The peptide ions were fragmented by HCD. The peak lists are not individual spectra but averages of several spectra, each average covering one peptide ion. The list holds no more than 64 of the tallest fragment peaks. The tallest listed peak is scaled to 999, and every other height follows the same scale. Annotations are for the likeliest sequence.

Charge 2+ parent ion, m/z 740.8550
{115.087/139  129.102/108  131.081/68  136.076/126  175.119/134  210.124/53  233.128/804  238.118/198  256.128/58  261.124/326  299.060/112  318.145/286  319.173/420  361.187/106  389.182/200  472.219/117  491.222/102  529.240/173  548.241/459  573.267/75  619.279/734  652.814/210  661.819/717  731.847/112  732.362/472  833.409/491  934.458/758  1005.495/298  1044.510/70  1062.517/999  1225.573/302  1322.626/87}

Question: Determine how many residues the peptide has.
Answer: Residue count: 16.

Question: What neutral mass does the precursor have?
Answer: 1479.695 Da, from (m/z − 1.00728) × 2.

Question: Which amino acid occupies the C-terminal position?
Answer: R = arginine.

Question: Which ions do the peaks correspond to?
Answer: 131.081 (a2+), 136.076 (immonium Y), 175.119 (y1+), 233.128 (int. PY-CO), 238.118 (b3-H2O+), 256.128 (b3+), 261.124 (int. PY), 318.145 (int. PYG), 319.173 (y3+), 389.182 (int. PYGA), 491.222 (y5+), 529.240 (b6-H2O+), 548.241 (y6+), 619.279 (y7+), 652.814 (y14-H2O++), 661.819 (y14++), 731.847 (precursor-H2O++), 732.362 (y8+), 833.409 (y9+), 934.458 (y10+), 1005.495 (y11+), 1044.510 (y12-H2O+), 1062.517 (y12+), 1225.573 (y13+), 1322.626 (y14+)

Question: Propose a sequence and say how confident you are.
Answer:
1. GTPYGATTIAGGDGSR	very high

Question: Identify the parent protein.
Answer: NAD(P)H dehydrogenase (quinone) (wrbA, P0A8G6), residues 157 to 172.

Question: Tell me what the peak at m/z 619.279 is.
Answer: m/z 619.279 is assigned as y7+, that is, the last 7 residues (AGGDGSR), charge 1+.

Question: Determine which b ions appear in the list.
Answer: b3.